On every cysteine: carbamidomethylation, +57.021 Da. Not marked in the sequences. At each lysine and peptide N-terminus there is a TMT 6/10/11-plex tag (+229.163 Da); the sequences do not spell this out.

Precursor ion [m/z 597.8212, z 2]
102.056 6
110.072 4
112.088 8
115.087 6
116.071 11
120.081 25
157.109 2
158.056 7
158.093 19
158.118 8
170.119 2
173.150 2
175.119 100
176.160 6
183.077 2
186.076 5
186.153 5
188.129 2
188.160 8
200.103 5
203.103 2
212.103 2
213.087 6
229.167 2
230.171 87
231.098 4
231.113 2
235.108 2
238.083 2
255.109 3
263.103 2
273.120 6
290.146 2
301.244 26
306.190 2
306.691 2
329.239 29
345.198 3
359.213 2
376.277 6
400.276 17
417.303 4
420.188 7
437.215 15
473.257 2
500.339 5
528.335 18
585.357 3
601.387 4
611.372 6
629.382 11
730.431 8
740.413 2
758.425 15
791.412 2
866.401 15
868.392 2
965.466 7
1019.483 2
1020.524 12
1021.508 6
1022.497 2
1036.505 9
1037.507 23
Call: VAQTEFDR [very high, 99%]
Modified residues: only the fixed ones | Elemental formula: C49[13C]4H84N13[15N]O17 | Monoisotopic mass: 1193.6243 Da | Precursor error: +2.9 ppm | Share of listed intensity explained: 75% | Bonds covered: 7 of 7 | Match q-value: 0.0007 | Protein match: Endophilin-B2 (Sh3glb2, Q8R3V5) | Neutral mass: 1193.628 Da
Peak labels:
mz,ion
175.119,y1
290.146,y2
437.215,y3
866.401,y7
329.239,b1
400.276,b2
528.335,b3
629.382,b4
758.425,b5
1020.524,b7
157.109,y1-18
158.093,y1-17
273.120,y2-17
420.188,y3-17
611.372,b4-18
740.413,b5-18
301.244,a1
500.339,a3
601.387,a4
730.431,a5
200.103,internal AQ
203.103,internal TE-28
213.087,internal TE-18
231.098,internal TE
235.108,internal FD-28
263.103,internal FD
102.056,immonium E
112.088,immonium R-17
120.081,immonium F
230.171,whole tag

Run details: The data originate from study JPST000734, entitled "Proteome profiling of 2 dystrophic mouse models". This one is from Mus musculus. Sample details: strain: C57BL/6 background; material: tibialis anterior muscle; health: mixed: healthy and Duchenne muscular dystrophy models; time: 80 weeks of age; multiplexed genotypes: wild type, mdx, mdx52 (3 mice each); fraction: IEF fraction 41. Enzyme: trypsin. Instrument: Q Exactive, HCD.